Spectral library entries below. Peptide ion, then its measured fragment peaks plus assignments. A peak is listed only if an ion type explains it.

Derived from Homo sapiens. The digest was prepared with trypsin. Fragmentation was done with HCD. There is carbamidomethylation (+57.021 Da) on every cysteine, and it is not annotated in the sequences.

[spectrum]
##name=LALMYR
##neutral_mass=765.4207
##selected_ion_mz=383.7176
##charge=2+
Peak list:
[136.076] 263 = Imm-Y | [157.133] 4321 = a2 | [158.092] 264 = y1-NH3 | [175.119] 1866 = y1 |
[185.128] 2903 = b2 | [321.155] 1410 = y2-NH3 | [338.182] 1642 = y2 | [452.196] 290 = y3-NH3 |
[469.222] 4089 = y3 | [565.284] 280 = y4-NH3 | [582.306] 10000 = y4 | [653.342] 7031 = y5
Match confidence: confident